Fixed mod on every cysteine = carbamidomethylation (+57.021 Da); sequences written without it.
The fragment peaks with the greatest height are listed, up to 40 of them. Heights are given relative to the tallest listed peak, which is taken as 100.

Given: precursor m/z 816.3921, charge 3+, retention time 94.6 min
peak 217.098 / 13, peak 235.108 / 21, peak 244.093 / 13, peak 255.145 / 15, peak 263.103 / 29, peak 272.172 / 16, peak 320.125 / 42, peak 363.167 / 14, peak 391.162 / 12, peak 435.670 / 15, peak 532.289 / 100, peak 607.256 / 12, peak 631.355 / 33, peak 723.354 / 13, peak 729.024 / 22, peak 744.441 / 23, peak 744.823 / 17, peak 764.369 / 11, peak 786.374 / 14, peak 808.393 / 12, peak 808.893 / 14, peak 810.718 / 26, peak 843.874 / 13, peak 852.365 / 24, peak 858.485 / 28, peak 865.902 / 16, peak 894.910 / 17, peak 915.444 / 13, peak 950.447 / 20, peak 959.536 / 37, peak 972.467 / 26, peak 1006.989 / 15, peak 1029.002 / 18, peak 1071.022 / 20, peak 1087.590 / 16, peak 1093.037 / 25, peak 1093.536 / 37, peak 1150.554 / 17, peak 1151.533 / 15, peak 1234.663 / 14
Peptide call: FDGALNVDLTEFQTNLVPYPR + a potassium ion in place of a proton (+37.956 Da) (site open) - 90%
Peak annotations: 532.289 = y_4 | 320.125 = b_3 | 1093.536 = y_19(2+)+i | 959.536 = y_8 | 631.355 = y_5 | 263.103 = b_2 | 858.485 = y_7 | 810.718 = precursor-NH3(3+) | 972.467 = y_16(2+) | 1093.037 = y_19(2+) | 744.441 = y_6 | 729.024 = y_19(3+) | 235.108 = a_2 | 1029.002 = y_17(2+) | 1150.554 = y_20(2+) | 1087.590 = y_9 | 272.172 = y_2 | 255.145 = y_2-NH3 | 1234.663 = y_10 | 363.167 = a_4 | 915.444 = y_15(2+) | 244.093 = int DGA | 391.162 = b_4

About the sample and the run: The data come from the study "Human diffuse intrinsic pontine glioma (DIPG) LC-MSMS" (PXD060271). The sample is from Homo sapiens. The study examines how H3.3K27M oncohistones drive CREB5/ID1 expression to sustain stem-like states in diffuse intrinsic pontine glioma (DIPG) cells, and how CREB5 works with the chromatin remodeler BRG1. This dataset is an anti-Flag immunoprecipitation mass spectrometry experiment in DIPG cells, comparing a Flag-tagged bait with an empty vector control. Digested with trypsin. Instrument used: Q Exactive HF. Fragmentation used: HCD.